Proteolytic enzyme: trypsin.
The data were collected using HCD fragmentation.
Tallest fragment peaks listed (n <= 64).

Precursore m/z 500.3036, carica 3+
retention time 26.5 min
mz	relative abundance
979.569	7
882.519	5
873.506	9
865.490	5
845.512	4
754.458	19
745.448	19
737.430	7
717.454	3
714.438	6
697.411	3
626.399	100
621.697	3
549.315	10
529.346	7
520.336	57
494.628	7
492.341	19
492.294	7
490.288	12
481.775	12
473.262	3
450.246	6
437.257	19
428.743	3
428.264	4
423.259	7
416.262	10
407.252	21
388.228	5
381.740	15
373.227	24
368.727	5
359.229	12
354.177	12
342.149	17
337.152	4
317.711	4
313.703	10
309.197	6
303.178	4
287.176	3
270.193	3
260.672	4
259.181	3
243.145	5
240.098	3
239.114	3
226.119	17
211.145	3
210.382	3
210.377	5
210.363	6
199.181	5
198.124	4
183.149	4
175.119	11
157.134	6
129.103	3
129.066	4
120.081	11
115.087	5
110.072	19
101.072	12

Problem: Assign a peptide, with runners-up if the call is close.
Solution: RLHLPQQPLLQR
Confidence: confident
Other possibilities: none in contention

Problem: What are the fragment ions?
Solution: 175.12: y(1) +R, 303.18: y(2) +Q, 416.26: y(3) +L, 529.35: y(4) +L, 626.40: y(5) +P, 313.70: y(5)++, 754.46: y(6) +Q, 882.52: y(7) +Q, 979.57: y(8) +P, 490.29: y(8)++, 270.19: b(2) +RL, 407.25: b(3) +H, 520.34: b(4) +L, 260.67: b(4)++, 309.20: b(5)++ +P, 745.45: b(6) +Q, 373.23: b(6)++, 873.51: b(7) +Q, 437.26: b(7)++, 737.43: y(6)-NH3, 865.49: y(7)-NH3, 481.78: y(8)-NH3++, 428.74: b(7)-NH3++, 492.34: a(4), 717.45: a(6), 845.51: a(7), 494.63: prec-NH3+++, 183.15: int. LP-CO, 198.12: int. PQ-CO, 211.15: int. LP, 226.12: int. PQ, 354.18: int. PQQ, 101.07: immonium Q, 110.07: immonium H

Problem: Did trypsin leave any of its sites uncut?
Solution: Cleavage was missed after R1, for a total of 1.